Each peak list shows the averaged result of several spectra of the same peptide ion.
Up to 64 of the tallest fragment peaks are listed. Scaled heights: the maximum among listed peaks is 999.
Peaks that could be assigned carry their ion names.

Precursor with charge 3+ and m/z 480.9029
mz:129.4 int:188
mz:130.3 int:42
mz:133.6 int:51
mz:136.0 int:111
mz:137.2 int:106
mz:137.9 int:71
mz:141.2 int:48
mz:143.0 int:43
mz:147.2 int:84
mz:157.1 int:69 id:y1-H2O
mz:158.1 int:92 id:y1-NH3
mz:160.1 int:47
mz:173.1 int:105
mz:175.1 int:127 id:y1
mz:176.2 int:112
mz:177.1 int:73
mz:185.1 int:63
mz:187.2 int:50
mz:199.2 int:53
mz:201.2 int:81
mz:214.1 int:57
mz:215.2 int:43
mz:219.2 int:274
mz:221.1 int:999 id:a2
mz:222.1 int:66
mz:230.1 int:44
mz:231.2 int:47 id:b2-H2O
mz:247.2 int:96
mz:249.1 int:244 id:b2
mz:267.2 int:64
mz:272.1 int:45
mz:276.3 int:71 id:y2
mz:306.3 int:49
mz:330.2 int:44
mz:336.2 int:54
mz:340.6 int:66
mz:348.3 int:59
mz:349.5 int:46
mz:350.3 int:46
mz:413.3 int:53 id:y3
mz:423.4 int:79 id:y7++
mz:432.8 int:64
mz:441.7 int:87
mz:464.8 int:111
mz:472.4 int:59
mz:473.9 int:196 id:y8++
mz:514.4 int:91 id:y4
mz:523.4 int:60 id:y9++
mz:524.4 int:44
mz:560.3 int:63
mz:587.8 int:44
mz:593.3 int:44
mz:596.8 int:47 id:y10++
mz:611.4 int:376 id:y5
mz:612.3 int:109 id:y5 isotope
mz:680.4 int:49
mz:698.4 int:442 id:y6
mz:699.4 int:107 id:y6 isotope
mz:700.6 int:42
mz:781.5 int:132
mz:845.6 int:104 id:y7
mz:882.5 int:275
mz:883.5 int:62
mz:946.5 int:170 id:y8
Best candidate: TFFVTM(+15.99)SPTHTR, confident, 99%
Elemental formula: C64H97N17O19S

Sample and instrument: The origin of the sample is Zea mays. Precursors were fragmented using HCD. Expect fragment mass errors of up to 0.5 m/z.